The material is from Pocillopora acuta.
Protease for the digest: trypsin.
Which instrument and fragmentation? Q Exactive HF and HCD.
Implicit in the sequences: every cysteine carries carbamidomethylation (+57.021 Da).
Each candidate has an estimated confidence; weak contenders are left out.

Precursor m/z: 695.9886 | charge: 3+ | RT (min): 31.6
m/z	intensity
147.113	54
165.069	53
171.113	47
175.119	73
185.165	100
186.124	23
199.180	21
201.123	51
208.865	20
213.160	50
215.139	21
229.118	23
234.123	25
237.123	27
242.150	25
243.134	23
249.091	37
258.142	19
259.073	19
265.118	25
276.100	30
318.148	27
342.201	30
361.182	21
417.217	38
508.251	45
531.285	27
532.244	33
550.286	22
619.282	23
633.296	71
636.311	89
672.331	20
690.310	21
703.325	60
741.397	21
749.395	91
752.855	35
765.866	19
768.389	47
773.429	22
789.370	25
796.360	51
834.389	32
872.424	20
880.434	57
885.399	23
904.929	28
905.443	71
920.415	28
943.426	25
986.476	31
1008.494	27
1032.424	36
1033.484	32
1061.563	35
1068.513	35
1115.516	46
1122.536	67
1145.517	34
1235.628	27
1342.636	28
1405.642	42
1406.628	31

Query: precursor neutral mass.
2084.944 Da, obtained as 3 × (m/z − 1.00728).

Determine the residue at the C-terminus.
Residue: lysine (K).

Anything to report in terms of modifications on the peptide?
Yes. Modification list: oxidation on M3.

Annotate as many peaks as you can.
ion	m/z
y(1) +K	147.113
y(5)	550.286
y(7) +AF	768.389
y(8) +H	905.443
y(9) +Y	1068.513
y(12) +SSY	1405.642
y(12)^2	703.325
y(13)^2 +V	752.855
y(14)^2 +Y	834.389
b(2) +AV	171.113
b(3) +M(ox)	318.148
y(2)-NH3	258.142
parent-NH3^3	690.310

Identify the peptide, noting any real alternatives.
AVM(ox)TYVSSYYHAFTSSQK, 0.99

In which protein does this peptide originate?
Alpha-actinin (pdam_00002880, A0A3M6U9E3, Pocillopora damicornis), residues 234 to 251 (shared; other genes: 1).

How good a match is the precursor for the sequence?
m/z calculated: 695.9911. Resulting error: -3.5 ppm.

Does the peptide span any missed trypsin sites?
None present.

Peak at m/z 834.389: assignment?
The annotation at m/z 834.389 is y(14)^2, which stands for the last 14 residues (YVSSYYHAFTSSQK), charge 2+.